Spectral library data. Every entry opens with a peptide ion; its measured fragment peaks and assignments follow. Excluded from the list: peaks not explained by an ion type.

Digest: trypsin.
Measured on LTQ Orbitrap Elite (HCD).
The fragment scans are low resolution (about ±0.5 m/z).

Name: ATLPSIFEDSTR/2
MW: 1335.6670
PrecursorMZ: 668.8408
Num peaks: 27
120.08 2 F immonium
145.09 5 a2
155.03 8 b2-H2O
157.12 8 y1-H2O
173.12 11 b2
175.09 3 y1
268.18 23 b3-H2O
286.07 3 b3
363.24 13 y3
383.22 2 b4
434.33 3 y7++
478.23 9 y4
526.49 76 y9++
583.05 11 y10++
607.33 15 y5
608.31 4 y5 isotope
754.38 52 y6
755.36 15 y6 isotope
867.49 25 y7
868.48 7 y7 isotope
936.51 3 y8-H2O
954.49 39 y8
955.45 13 y8 isotope
1051.56 100 y9
1052.55 41 y9 isotope
1164.68 6 y10
1165.61 3 y10 isotope
Match probability: 99%

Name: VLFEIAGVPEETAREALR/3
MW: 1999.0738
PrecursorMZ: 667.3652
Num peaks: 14
175.13 4 y1
185.17 21 a2
213.21 18 b2
341.12 13 y3-H2O
358.95 17 y9+++ or y3
489.26 9 b4
586.52 32 y10++
602.36 5 b5
636.08 8 y11++
664.53 62 y12++
700.15 100 y13++
756.64 66 y14++
821.19 44 y15++
894.77 84 y16++
Match probability: 99%